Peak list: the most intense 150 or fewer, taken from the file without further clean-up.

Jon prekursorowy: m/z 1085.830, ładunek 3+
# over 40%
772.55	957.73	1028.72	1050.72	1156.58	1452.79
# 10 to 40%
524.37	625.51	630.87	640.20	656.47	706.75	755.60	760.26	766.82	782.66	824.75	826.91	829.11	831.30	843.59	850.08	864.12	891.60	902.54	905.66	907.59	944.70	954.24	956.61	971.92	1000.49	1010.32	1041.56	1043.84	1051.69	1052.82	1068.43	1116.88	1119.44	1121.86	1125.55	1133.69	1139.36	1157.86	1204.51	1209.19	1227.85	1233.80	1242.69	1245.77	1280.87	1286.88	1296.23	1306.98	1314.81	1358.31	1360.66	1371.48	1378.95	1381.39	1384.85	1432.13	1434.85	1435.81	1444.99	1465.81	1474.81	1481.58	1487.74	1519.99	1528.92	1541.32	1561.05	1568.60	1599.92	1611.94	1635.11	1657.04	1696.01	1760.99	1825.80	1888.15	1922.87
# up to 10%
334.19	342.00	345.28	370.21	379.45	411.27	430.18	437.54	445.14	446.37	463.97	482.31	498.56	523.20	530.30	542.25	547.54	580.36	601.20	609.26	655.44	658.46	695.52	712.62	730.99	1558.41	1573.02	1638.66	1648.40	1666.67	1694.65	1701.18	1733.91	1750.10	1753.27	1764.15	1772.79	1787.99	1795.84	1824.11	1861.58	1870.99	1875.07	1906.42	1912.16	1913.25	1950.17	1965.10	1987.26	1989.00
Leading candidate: LFEKEEEDLFTAFAEDNAQANAFTSFDR
Assignment confidence: 99%
Mods: none
Molecular formula: C145H207N35O51
Matched intensity: 37%
Bonds covered: 16 of 27
Measured neutral mass: 3254.468 Da
Marked peaks:
437.54  y(3)
524.37  y(4)
625.51  y(5)
755.60  y(6)-NH3
772.55  y(6)
829.11  y(15)++
843.59  y(7)
891.60  b(15)-H2O++
902.54  y(16)++
905.66  b(7)
957.73  y(8)
1028.72  y(9)
1041.56  b(18)-H2O++
1050.72  b(18)++
1133.69  b(9)
1156.58  y(10)
1227.85  y(11)
1233.80  b(22)-H2O++
1242.69  b(22)++
1280.87  b(10)
1434.85  b(12)-H2O
1435.81  b(12)-H2O 13C
1452.79  b(12)
1541.32  b(27)++
1599.92  b(13)
1657.04  y(15)
1875.07  y(17)

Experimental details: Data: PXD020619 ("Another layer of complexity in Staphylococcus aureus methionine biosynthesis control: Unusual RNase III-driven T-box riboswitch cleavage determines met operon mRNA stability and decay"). Sample from Staphylococcus aureus subsp. aureus str. Newman. Recorded for this sample: strain: Newman; material: cells; medium: chemically defined medium without methionine; treatment: methionine addition after methionine deprivation; dose: 10 mM methionine. Cleaved with trypsin. Fragment masses are of low resolution, good to about 0.5 m/z.